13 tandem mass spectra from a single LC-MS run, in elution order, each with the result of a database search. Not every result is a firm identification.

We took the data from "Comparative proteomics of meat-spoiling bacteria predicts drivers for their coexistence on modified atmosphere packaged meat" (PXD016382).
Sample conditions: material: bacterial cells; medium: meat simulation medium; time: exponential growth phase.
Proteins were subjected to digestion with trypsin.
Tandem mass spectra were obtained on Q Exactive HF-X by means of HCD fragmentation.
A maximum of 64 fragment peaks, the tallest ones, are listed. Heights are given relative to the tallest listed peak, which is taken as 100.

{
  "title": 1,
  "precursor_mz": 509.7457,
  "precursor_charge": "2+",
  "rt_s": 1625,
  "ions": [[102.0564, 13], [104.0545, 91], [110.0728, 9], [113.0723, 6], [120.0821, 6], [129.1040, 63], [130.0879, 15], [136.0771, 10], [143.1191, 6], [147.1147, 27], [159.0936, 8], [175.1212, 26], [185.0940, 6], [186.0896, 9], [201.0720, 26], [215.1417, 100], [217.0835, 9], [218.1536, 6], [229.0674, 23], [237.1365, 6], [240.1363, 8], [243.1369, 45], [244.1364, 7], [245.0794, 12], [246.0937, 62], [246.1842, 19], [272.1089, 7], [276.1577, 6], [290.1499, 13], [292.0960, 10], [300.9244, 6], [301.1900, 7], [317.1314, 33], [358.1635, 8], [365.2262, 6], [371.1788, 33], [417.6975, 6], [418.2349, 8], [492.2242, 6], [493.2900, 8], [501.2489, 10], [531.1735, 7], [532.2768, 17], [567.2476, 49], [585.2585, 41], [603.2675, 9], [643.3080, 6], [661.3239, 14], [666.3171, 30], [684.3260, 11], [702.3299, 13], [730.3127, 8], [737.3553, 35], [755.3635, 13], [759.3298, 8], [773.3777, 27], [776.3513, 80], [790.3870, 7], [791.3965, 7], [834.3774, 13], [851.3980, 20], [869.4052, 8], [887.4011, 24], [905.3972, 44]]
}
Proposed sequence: LEDENGDKV
Probability: 99%
Other candidates: none
Molecular formula: C41H67N11O19 | Calculated mass: 1017.4615 Da | Residues whose order the peaks leave open: G6-D7, K8-V9
Fragment ions: a2 (215.14) | y7 (776.35) | b2 (243.14) | y8 (905.40) | y2 (246.18) | y5 (532.28) | y6 (661.32) | imm(E) (102.06) | y7-NH3 (759.33) | b3 (358.16) | y4 (418.23) | y6-H2O (643.31)

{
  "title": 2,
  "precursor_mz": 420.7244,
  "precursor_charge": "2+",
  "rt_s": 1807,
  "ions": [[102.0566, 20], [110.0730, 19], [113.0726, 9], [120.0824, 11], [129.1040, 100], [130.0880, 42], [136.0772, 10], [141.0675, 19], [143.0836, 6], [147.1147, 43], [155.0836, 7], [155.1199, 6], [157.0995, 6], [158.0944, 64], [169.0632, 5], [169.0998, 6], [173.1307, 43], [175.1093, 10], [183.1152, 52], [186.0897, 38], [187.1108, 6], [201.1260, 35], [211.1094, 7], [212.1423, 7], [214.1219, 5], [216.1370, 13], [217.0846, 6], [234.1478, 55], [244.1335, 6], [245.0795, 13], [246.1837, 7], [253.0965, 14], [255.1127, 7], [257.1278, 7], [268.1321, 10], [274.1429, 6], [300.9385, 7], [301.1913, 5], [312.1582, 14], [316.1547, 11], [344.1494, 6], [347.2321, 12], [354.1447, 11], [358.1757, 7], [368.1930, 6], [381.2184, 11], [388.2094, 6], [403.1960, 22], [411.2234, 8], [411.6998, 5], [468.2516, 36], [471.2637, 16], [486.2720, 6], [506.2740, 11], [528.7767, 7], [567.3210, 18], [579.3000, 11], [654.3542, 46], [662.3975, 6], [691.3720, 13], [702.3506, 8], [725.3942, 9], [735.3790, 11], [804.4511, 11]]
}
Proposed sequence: NASVSFSK at M+1
Probability: 99%
Other candidates: none
Molecular formula: C36H58N10O13 | Calculated mass: 838.4185 Da | Source protein: Protein DltD (dltD, A0AB35FYD7) | Residues whose order the peaks leave open: none
Fragment ions: y1-H2O (129.10) | a2 (158.09) | y2 (234.15) | y6 (654.35) | y1 (147.11) | y1-NH3 (130.09) | b2 (186.09) | y4 (468.25) | y5 (567.32) | y2-H2O (216.14) | y3 (381.22) | imm(F) (120.08) | y7 (725.39) | b3-H2O (255.11) | internal-SVS (274.14) | b2-NH3 (169.06)

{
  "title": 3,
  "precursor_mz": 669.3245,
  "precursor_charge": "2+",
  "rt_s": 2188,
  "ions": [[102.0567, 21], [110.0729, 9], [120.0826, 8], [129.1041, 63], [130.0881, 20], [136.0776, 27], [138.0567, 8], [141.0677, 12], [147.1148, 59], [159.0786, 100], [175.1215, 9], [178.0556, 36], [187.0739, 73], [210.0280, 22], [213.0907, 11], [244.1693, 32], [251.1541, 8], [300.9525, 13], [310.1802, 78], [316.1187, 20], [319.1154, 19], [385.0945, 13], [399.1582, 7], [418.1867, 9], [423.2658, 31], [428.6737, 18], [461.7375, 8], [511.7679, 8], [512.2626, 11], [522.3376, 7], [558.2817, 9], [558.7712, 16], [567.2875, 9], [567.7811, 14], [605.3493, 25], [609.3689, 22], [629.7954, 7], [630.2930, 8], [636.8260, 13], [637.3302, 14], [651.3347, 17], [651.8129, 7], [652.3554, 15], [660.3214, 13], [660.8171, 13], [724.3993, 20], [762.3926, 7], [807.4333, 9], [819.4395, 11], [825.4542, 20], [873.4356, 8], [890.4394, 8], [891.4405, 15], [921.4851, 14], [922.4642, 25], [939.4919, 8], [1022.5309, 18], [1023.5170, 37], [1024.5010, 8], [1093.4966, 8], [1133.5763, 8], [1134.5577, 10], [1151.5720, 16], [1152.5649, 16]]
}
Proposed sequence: DAET[Dehydrated]NTDSVIYK
Probability: 90%
Other candidates: none
Molecular formula: C57H88N14O23 | Calculated mass: 1336.6147 Da | Residues whose order the peaks leave open: D1-A2
Fragment ions: a2 (159.08) | y2 (310.18) | b2 (187.07) | y1-H2O (129.10) | y1 (147.11) | y3 (423.27) | imm(Y) (136.08) | y8-NH3 (922.46) | y5 (609.37) | imm(E) (102.06) | b3 (316.12) | y6 (724.40) | y1-NH3 (130.09) | y7 (825.45) | y9 (1022.53) | y10 (1151.57) | y8-H2O (921.49) | y10-NH3^2 (567.78) | parent-NH3^2 (660.82) | parent-H2O^2 (660.32) | internal-ET[Dehydrated] (213.09) | y10-H2O^2 (567.29) | y7-H2O (807.43) | y9^2 (511.77) | y8 (939.49) | y8-NH3^2 (461.74) | y4 (522.34) | b4 (399.16)

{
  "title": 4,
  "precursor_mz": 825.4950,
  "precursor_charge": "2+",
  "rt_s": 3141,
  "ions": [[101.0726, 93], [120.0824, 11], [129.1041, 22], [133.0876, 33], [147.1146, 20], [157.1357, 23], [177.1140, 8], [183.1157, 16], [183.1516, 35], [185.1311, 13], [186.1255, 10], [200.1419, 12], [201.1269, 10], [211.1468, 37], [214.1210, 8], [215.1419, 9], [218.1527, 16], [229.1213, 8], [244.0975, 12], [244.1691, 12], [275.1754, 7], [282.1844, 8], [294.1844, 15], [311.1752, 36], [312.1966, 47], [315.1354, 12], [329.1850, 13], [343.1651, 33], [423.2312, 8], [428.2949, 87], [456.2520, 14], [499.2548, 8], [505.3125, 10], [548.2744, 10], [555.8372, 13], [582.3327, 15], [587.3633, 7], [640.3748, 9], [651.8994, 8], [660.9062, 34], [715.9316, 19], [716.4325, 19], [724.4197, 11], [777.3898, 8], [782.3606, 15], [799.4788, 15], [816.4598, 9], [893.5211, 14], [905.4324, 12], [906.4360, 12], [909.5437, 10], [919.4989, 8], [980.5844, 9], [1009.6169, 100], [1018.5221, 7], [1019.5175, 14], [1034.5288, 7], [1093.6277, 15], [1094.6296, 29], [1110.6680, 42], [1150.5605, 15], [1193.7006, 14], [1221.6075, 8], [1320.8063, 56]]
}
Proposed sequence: LSQPITPISNGIPLAK at M+1
Probability: 99%
Other candidates: none
Molecular formula: C75H129N19O22 | Calculated mass: 1647.9560 Da | Residues whose order the peaks leave open: L1-S2, P4-I5, P7-I8, S9-I12, P13-L14
Fragment ions: y10 (1009.62) | imm(Q) (101.07) | y4 (428.29) | y13 (1320.81) | internal-PIT (312.20) | y11 (1110.67) | internal-PI (211.15) | b3-H2O (311.18) | internal-PI-CO (183.15) | y13^2 (660.91) | internal-LA-CO (157.14) | y1-H2O (129.10) | y1 (147.11) | y14-H2O^2 iso1 (716.43) | y14-H2O^2 (715.93) | y2 (218.15) | b2-H2O (183.12) | internal-PISNGI (582.33) | y8 (799.48) | internal-PIT-H2O (294.18) | y11^2 (555.84) | internal-LA (185.13) | b3 (329.19) | y2-H2O (200.14) | y10^2 (505.31) | b2 (201.13) | internal-IT (215.14) | b6 (640.37) | y13-H2O^2 (651.90) | internal-PLA (282.18)

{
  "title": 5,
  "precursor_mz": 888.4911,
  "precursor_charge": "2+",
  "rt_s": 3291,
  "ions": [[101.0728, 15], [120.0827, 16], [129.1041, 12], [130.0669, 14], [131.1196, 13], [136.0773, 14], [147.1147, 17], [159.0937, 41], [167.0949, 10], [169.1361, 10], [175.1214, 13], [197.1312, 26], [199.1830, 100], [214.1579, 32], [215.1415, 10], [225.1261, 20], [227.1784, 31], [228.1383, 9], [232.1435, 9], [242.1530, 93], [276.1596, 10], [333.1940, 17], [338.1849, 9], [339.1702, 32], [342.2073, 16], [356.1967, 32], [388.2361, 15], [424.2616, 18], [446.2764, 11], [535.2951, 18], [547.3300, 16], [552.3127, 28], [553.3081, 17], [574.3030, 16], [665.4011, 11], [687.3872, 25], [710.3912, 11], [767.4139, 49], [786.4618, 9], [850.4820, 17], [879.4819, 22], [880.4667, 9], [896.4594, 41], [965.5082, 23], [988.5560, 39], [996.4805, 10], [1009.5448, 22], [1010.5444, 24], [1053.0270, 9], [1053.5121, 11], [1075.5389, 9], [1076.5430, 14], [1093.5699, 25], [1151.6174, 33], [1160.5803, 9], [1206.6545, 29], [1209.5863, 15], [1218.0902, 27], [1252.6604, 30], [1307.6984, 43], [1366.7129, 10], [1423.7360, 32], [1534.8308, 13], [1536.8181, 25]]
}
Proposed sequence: QLNITLQN[Deamidated]GQIYLEK
Probability: 99%
Other candidates: none
Molecular formula: C79H130N20O26 | Calculated mass: 1774.9465 Da | Residues whose order the peaks leave open: Q1-L2, G9-I11, Y12-L13
Fragment ions: b2 (242.15) | y11 (1307.70) | b3-NH3 (339.17) | a2 (214.16) | b3 (356.20) | y10 (1206.65) | y4 (552.31) | y9 (1093.57) | y8 (965.51) | parent-H2O^2 (879.48) | b2-NH3 (225.13) | y1 (147.11) | b5-NH3 (553.31) | y7 (850.48) | a1 (101.07) | y9-NH3 (1076.54) | imm(Y) (136.08) | y13 (1534.83) | y1-H2O (129.10) | b6-H2O (665.40) | y2 (276.16) | b3-H2O (338.18)

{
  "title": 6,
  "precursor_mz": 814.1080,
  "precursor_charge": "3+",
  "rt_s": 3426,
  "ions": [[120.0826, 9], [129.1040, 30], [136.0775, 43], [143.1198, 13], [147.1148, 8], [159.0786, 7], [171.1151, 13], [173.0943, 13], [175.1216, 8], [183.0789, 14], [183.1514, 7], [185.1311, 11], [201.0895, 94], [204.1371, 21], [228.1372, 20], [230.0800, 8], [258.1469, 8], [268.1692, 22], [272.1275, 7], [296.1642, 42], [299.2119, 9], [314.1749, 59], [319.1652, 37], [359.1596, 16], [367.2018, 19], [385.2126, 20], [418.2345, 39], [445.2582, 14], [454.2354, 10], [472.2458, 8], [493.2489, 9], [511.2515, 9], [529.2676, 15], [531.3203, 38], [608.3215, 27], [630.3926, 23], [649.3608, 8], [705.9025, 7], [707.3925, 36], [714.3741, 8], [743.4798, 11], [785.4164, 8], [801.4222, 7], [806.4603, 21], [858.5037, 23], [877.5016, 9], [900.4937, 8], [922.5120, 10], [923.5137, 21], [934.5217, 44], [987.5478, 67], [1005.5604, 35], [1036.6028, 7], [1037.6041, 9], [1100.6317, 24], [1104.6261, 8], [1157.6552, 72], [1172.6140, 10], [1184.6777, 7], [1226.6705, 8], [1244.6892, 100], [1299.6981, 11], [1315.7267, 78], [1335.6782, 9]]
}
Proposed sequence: DFKPDVVVGTGGYVAGAVVYAAQR at M+1
Probability: 99%
Other candidates: none
Molecular formula: C111H171N29O33 | Calculated mass: 2438.2594 Da | Residues whose order the peaks leave open: D1-V7, G9-G12, A21-Q23
Fragment ions: internal-DVV (314.17) | y9 (934.52) | imm(Y) (136.08) | y6 (707.39) | y10 (1005.56) | y5 (608.32) | y7 (806.46) | internal-VAG (228.14) | y4 (445.26) | b12 (1172.61) | imm(F) (120.08) | b13 (1335.68) | y8 (877.50) | y11 (1104.63) | internal-VGT (258.15) | b8 (900.49) | y1 (175.12) | b7 (801.42)

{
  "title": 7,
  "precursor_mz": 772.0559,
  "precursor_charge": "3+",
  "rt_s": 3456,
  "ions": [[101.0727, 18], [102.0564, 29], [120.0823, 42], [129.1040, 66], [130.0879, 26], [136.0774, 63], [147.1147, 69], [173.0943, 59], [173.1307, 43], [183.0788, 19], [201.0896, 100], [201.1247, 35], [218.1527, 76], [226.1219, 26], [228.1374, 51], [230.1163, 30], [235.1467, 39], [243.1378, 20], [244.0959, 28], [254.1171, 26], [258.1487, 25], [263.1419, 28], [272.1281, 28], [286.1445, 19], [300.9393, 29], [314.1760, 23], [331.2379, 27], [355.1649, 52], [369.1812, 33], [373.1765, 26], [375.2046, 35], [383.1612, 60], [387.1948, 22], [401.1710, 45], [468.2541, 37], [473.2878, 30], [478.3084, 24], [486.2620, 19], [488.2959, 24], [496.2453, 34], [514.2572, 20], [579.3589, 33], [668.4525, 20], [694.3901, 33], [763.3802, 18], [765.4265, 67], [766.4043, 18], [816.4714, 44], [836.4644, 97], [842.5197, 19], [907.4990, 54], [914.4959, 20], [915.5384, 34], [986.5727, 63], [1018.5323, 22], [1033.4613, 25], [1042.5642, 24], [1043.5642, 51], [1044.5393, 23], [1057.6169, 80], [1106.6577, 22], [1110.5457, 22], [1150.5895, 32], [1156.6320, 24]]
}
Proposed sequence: unidentified

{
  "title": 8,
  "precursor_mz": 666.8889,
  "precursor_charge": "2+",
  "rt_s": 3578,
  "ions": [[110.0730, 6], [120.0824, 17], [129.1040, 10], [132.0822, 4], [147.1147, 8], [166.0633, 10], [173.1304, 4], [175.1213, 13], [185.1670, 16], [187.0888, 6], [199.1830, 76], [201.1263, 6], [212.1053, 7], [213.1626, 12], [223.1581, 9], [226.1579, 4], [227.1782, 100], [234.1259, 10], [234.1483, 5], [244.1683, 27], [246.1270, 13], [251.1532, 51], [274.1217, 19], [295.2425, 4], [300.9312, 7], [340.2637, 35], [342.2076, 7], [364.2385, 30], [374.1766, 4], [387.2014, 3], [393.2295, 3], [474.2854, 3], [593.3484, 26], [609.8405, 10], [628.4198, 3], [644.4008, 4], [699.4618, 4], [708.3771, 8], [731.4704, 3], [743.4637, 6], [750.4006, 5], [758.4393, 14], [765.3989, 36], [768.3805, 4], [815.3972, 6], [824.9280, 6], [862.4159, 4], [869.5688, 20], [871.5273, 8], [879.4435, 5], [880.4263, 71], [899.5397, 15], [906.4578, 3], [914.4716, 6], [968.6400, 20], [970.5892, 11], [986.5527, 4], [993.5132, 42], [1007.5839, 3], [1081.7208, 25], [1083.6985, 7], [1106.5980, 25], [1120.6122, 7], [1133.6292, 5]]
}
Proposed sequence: LLLIDGN[Deamidated]SLAFR
Probability: 99%
Other candidates: none
Molecular formula: C61H101N15O18 | Calculated mass: 1331.7449 Da | Residues whose order the peaks leave open: S8-L9, A10-F11
Fragment ions: b2 (227.18) | a2 (199.18) | y8 (880.43) | y9 (993.51) | y7 (765.40) | b3 (340.26) | y5 (593.35) | y10 (1106.60) | imm(F) (120.08) | y1 (175.12) | y6 (708.38) | internal-LID (342.21) | internal-SL (201.13) | internal-SL-CO (173.13) | y8-H2O (862.42) | y3 (393.23)

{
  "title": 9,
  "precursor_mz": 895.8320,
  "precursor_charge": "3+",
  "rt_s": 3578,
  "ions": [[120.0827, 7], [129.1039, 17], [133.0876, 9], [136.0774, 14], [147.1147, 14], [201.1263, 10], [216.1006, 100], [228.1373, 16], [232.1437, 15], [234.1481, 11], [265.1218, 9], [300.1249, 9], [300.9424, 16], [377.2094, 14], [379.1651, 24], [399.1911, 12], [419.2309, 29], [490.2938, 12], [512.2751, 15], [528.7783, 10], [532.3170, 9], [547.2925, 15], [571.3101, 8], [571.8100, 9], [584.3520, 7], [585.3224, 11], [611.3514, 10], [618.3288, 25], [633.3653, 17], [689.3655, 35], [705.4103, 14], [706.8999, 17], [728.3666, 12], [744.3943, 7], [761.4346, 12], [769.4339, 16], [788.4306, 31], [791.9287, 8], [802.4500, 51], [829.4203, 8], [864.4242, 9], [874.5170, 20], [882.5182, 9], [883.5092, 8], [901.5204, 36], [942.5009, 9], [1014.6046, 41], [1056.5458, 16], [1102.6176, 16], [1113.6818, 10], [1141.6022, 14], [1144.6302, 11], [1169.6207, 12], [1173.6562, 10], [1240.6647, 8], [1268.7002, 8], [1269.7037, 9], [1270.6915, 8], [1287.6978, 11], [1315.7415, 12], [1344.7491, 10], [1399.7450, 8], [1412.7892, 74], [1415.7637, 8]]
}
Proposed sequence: KQADDGLTLNLVQNADILQTIGQSK at M+2
Probability: 99%
Other candidates: none
Molecular formula: C114H195N33O41 | Calculated mass: 2682.4188 Da | Source protein: Coenzyme A biosynthesis bifunctional protein CoaBC (coaBC, A0ABS7V543) | Residues whose order the peaks leave open: K1-L7, D16-I17, G22-Q23
Fragment ions: y4 (419.23) | y8 (874.52) | y1-H2O (129.10) | y6 (633.37) | b10 (1056.55) | y10 (1102.62) | y1 (147.11) | b11 (1169.62) | b7 (728.37) | y7 (761.43) | b11^2 (585.32) | y12 (1287.70) | y2 (234.15) | y11 (1173.66) | b10^2 (528.78) | y12-H2O (1269.70) | y5 (532.32) | b9 (942.50) | y12-NH3 (1270.69) | b8 (829.42) | b12 (1268.70) | y13 (1415.76) | y7-NH3 (744.39) | b2-H2O^2 (120.08)

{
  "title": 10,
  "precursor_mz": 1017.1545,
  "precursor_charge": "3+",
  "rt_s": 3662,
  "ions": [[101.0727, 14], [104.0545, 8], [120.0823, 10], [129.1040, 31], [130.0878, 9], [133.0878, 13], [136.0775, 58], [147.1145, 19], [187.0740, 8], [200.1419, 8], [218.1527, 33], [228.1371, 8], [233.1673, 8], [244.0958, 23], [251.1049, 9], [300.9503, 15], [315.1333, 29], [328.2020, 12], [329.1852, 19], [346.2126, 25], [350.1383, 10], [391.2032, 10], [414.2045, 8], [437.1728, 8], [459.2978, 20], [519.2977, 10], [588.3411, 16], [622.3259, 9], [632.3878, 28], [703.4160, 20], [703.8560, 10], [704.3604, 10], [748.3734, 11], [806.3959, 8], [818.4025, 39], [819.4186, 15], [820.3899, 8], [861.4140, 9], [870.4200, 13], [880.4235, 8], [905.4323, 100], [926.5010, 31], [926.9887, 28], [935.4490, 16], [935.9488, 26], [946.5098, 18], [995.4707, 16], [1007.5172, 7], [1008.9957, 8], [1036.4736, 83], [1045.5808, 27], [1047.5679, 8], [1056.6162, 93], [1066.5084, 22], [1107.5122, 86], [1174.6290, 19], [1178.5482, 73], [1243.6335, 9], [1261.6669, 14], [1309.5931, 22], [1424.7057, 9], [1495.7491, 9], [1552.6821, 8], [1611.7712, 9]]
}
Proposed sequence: K[Formyl]LNHIADQVESYADQMAAMSDDELQAK
Probability: 35%
Other candidates: KLNHIADQVES[Formyl]YADQMAAMSDDELQAK (15%); [Formyl]-KLNHIADQVESYADQMAAMSDDELQAK (10%)
Fragment ions for the first candidate: y8 (905.43) | y10 (1107.51) | y9 (1036.47) | y11 (1178.55) | imm(Y) (136.08) | y7 (818.40) | y2 (218.15) | a1 (129.10) | internal-ADQ (315.13) | y3 (346.21) | internal-DQ (244.10) | y12 (1309.59) | y4 (459.30) | y1 (147.11) | y3-NH3 (329.19) | y5 (588.34) | imm(Q) (101.07) | y3-H2O (328.20) | internal-YAD (350.14) | y1-NH3 (130.09) | internal-SY (251.10) | internal-LN (228.14) | y2-H2O (200.14) | internal-SYAD (437.17) | internal-ADQV (414.20) | internal-AD (187.07) | imm(M) (104.05) | b9 (1047.57) | y14 (1552.68)

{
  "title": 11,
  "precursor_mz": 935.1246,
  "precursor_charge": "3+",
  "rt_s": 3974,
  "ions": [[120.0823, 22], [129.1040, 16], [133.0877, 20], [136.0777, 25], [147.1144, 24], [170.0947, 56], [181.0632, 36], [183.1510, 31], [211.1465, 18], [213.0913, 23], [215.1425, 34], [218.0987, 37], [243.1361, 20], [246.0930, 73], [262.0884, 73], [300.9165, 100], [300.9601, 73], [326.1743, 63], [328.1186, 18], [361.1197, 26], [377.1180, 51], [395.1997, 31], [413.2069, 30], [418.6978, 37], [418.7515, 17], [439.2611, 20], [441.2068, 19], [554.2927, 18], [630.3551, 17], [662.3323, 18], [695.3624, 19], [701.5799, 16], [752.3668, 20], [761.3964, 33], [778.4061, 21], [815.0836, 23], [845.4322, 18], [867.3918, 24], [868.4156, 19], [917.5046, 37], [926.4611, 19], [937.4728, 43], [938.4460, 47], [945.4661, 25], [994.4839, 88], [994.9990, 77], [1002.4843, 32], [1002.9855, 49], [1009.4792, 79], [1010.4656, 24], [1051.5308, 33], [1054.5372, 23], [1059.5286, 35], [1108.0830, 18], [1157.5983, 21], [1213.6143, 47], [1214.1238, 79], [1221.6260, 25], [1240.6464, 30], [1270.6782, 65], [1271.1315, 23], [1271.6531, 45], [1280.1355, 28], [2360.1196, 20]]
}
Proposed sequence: NM[Oxidation]DPDLINWGNYIWHGVVGAEMVR at M+1
Probability: 85%
Other candidates: none
Molecular formula: C125H184N34O36S2 | Calculated mass: 2801.3054 Da | Source protein: bis(5'-nucleosyl)-tetraphosphatase (symmetrical) (yqeK, A0AB35FY32) | Residues whose order the peaks leave open: N1-M2, P4-I7, W9-I13, G16-V17, G19-R24
Fragment ions: y17^2 (994.48) | y21^2 iso1 (1214.12) | b2 (262.09) | internal-PDL (326.17) | b3 (377.12) | y21^2 (1213.61) | y16^2 (937.47) | y9 (917.50) | y7 (761.40) | y11 (1240.65) | imm(Y) (136.08) | y22^2 (1271.13) | y10 (1054.54) | internal-PDLI (439.26) | y6 (662.33) | internal-DPD (328.12)

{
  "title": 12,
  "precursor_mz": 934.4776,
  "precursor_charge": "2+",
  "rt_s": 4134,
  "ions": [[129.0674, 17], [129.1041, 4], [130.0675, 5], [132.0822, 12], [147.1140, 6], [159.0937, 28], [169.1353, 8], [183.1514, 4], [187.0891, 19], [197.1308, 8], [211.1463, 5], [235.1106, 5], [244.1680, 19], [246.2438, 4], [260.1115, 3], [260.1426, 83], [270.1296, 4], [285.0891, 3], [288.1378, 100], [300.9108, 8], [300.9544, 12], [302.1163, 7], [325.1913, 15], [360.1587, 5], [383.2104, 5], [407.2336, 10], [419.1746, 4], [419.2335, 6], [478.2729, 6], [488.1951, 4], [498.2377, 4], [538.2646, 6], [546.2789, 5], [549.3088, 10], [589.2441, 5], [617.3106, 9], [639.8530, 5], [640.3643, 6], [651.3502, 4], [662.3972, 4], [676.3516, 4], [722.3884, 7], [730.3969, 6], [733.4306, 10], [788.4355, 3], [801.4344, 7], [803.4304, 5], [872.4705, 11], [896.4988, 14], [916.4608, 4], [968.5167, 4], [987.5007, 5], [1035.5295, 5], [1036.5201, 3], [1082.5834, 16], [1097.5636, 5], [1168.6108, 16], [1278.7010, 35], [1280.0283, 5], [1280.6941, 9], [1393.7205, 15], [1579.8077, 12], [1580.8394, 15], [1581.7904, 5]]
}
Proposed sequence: TWWDPVWYAIAAYPK at M+1
Probability: 99%
Other candidates: none
Molecular formula: C95H123N19O21 | Calculated mass: 1865.9141 Da | Source protein: 1-acyl-sn-glycerol-3-phosphate acyltransferase (KIJ07_06535, A0ABS7V4L1) | Residues whose order the peaks leave open: T1-W2, P5-V6
Fragment ions: b2 (288.14) | a2 (260.14) | y11 (1278.70) | imm(W) (159.09) | y2 (244.17) | y9 (1082.58) | y12 (1393.72) | y8 (896.50) | y13 (1579.81) | y5 (549.31) | y7 (733.43) | y3 (407.23) | internal-PVWYA (617.31) | internal-PV (197.13) | internal-PV-CO (169.14) | internal-WD (302.12) | internal-PVWYAI (730.40) | internal-YAIA (419.23) | y1 (147.11) | y4 (478.27) | b4 (589.24) | internal-YA (235.11) | internal-PVW (383.21) | internal-PVWY (546.28) | y11^2 (639.85) | y6 (662.40) | y1-H2O (129.10) | b2-H2O (270.13) | internal-WWD (488.20) | internal-WDPV (498.24)

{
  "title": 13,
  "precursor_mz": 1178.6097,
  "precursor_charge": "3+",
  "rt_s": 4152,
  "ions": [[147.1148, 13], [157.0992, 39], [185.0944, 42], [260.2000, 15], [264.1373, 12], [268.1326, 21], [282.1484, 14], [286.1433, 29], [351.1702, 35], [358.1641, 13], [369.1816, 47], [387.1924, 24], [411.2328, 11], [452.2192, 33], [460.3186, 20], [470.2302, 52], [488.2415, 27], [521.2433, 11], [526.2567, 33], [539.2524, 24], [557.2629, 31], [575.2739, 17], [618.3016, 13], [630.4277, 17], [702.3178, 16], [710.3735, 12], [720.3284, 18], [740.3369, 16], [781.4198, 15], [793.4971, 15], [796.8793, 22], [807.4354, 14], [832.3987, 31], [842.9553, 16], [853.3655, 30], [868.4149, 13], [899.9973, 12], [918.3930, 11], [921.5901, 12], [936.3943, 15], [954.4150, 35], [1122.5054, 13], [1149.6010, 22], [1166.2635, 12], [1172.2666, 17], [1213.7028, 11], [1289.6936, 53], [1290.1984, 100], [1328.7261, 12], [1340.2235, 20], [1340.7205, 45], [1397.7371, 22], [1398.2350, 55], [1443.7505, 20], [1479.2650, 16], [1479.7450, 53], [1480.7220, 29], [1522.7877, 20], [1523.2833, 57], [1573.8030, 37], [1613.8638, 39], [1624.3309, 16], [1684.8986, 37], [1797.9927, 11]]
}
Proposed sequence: SPTTTSYDTPALEDLAAIAGLDDYEKYGLSLLK at M+2
Probability: 98%
Other candidates: none
Molecular formula: C158H247N35O56 | Calculated mass: 3530.7556 Da | Residues whose order the peaks leave open: S1-P2, P10-A11, L12-A17, G20-L21, Y24-E25, G28-L29, S30-L31
Fragment ions: y24^2 iso1 (1290.20) | y28^2 iso1 (1523.28) | y26^2 iso1 (1398.24) | y24^2 (1289.69) | b5-H2O (470.23) | b4-H2O (369.18) | y25^2 iso1 (1340.72) | b2 (185.09) | a2 (157.10) | y14 (1613.86) | y15 (1684.90) | b9 (954.42) | internal-PALED (526.26) | b6-H2O (557.26) | b8 (853.37) | b3 (286.14) | b5 (488.24) | b4 (387.19) | y26^2 (1397.74) | b3-H2O (268.13) | y25^2 (1340.22) | y4 (460.32) | y28^2 (1522.79) | y12 (1443.75) | b7-H2O (720.33) | parent-NH3^3 (1172.27) | y6 (630.43) | b6 (575.27) | y15^2 (842.96) | y27^2 (1479.27) | b9-H2O (936.39) | y7 (793.50) | y2 (260.20) | y14^2 (807.44) | b11 (1122.51) | y1 (147.11) | internal-LED (358.16) | y11 (1328.73) | y8 (921.59) | y10 (1213.70) | y16 (1797.99)